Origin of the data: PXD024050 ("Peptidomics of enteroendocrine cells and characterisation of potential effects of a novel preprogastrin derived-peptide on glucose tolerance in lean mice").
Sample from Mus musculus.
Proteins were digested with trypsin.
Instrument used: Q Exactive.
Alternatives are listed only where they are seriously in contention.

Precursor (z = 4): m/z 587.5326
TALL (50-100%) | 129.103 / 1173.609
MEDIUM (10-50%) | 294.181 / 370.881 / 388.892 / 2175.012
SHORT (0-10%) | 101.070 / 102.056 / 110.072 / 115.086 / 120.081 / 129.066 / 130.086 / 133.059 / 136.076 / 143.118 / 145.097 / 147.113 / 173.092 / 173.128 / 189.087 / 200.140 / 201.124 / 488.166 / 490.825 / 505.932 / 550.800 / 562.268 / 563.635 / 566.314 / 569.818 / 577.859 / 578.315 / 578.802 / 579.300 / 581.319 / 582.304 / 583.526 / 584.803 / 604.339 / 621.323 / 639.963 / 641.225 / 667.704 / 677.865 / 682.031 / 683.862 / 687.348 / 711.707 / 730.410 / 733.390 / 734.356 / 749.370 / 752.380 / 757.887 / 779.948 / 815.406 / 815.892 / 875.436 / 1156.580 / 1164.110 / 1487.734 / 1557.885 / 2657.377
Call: TAKEC[Carbamidomethyl]GADC[Carbamidomethyl]AKFQKSELEFK
Confidence: very strong
PTMs: carbamidomethylation on C5 and carbamidomethylation on C9; Molecular formula: C100H159N27O34S2; Theoretical neutral mass: 2346.0984 Da; Error: +1.2 ppm; Backbone bonds with an ion: 10 of 19; Protein match: N-acetylneuraminate-9-phosphate synthase (Nans, Q99J77); Protein positions: 42-61; Protein's organism: Mus musculus
Ion assignments: imm(Q) 101.07, imm(E) 102.06, imm(F) 120.08, y1-18 129.10, y1-17 130.09, a2 145.10, y1 147.11, b2 173.09, y2 294.18, y19(4+) 562.27, y9(2+) 578.32, y16(3+) 639.96, y11(2+) 677.87, y19(3+) 749.37, y6 752.38, y12(2+) 757.89, y13(2+) 815.41, y18 2175.01